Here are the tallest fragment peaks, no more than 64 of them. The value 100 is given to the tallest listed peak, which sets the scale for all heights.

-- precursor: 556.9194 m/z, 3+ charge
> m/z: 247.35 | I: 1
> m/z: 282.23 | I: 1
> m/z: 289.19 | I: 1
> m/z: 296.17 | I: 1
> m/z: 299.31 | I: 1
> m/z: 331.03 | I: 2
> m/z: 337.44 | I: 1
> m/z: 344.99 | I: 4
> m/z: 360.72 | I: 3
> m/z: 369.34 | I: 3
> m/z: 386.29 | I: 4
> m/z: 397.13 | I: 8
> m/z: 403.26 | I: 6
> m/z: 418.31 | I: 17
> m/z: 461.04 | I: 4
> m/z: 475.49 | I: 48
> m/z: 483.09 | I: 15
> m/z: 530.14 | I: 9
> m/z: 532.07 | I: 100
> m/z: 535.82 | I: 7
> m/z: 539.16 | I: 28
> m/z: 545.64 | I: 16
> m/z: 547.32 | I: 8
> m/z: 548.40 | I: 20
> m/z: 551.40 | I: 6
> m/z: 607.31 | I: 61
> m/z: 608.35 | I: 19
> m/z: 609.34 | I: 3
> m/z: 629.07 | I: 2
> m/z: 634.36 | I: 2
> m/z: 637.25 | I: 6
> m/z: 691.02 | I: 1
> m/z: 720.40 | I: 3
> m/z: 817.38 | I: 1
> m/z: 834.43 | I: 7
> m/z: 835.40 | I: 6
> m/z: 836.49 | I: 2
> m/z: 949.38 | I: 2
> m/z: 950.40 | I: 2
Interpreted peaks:
y(2)	289.19
y(6) 2+	360.72
y(3)-NH3	386.29
b(1)	397.13
y(3)	403.26
b(6) 2+	475.49
b(7)-H3PO4 2+	483.09
b(7) 2+	532.07
y(5)	607.31
y(5) isotope	608.35
y(6)	720.40
y(7)	834.43
b(5)	835.40
b(5) isotope	836.49
b(6)	949.38
Putative peptide: [TMT6plex]-S[Phospho]PPPM[Oxidation]NLGM[Oxidation]NNR
ID confidence: firm
Calculated monoisotopic mass: 1667.7364 Da; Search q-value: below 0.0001; Protein's organism: Homo sapiens; Stretches of unproven order: P2-M5, G8-M9, N11-R12

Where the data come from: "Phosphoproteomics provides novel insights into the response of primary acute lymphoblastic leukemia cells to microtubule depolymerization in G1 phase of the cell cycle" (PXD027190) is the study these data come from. In terms of species, the sample is from Homo sapiens. Experimental condition: strain: ALL-5 primary acute lymphoblastic leukemia cells; material: cells (G1 phase, elutriated); health: acute lymphoblastic leukemia; medium: Iscove's Modified Dulbecco's Medium with supplements; extract: phosphopeptide enriched (TiO2 and Fe-NTA). Proteins were digested with trypsin. Acquisition was done on Orbitrap Fusion Lumos. Expect fragment mass errors of up to 0.5 m/z.